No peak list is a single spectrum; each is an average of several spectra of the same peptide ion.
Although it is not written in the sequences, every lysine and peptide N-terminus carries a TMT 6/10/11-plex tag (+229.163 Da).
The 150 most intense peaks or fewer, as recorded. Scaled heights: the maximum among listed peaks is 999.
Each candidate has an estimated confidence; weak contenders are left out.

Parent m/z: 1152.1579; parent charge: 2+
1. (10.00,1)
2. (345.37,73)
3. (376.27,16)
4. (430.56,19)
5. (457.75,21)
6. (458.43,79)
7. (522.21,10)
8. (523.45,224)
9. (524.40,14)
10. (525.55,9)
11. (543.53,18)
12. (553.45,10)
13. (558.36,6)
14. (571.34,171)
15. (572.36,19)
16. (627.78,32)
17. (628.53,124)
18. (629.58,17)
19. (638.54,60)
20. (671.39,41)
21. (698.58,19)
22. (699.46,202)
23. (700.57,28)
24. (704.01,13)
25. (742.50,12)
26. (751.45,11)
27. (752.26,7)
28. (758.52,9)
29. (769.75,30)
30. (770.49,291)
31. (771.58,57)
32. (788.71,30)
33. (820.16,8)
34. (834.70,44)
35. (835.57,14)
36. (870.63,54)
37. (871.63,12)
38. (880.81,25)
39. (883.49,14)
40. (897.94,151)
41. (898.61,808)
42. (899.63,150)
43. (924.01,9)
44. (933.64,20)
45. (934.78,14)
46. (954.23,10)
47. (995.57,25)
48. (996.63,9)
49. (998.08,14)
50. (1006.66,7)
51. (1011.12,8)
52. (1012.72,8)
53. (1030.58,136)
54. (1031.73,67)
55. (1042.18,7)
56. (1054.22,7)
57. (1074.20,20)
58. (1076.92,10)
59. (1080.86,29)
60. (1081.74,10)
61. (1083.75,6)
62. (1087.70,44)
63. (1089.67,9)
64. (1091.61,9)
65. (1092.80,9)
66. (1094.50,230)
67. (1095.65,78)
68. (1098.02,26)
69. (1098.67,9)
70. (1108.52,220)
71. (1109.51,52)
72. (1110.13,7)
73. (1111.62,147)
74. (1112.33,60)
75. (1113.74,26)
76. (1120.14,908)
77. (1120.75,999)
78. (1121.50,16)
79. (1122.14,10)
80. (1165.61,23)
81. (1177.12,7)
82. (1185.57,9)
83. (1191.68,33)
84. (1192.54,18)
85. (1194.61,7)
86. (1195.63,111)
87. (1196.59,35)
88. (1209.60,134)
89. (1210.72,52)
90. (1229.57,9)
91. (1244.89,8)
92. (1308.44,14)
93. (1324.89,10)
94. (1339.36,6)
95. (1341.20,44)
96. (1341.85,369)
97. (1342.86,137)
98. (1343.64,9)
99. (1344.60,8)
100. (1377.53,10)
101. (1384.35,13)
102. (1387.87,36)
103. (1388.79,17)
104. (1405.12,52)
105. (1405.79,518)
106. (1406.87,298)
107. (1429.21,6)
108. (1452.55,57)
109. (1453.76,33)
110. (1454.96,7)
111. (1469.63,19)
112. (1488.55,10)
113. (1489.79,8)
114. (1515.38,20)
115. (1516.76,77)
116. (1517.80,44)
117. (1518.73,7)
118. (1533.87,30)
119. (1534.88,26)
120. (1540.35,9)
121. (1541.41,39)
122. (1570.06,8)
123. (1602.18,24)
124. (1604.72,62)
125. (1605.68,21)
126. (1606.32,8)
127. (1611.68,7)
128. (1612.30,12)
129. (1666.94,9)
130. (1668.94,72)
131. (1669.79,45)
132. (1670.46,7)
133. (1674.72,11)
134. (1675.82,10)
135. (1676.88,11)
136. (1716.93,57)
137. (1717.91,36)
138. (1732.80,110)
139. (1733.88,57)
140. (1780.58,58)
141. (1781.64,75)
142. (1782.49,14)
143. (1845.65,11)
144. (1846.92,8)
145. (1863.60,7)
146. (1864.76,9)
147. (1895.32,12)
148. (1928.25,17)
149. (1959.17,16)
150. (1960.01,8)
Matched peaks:
  523.45 y2 +FK
  638.54 y3 +D
  1094.50 y7
  1195.63 y8 +T
  1405.79 y10 +PI
  1533.87 y11 +Q
  1604.72 y12 +A
  1732.80 y14 +GA
  345.37 b1 +D
  458.43 b2 +L
  571.34 b3 +I
  628.53 b4 +G
  699.46 b5 +A
  770.49 b6 +A
  995.57 b8 +QP
  1108.52 b9 +I
  1209.60 b10 +T
  1516.76 y11-NH3
  1191.68 b10-H2O
  671.39 a5
  870.63 a7
  898.61 y5 or b7
  524.40 y2 13C
  572.36 b3 13C
  629.58 b4 13C
  700.57 b5 13C
  771.58 b6 13C
  996.63 b8 13C
  1095.65 y7 13C
  1109.51 b9 13C
  1192.54 b10-H2O 13C
  1196.59 y8 13C
  1210.72 b10 13C
  1406.87 y10 13C
  1517.80 y11-NH3 13C
  1605.68 y12 13C
  1733.88 y14 13C
Candidate: DLIGAAQPITPVM(ox)LDFK - 0.99

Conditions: The sample comes from Zea mays. Fragment ions were generated by CID. Expect fragment mass errors of up to 0.5 m/z.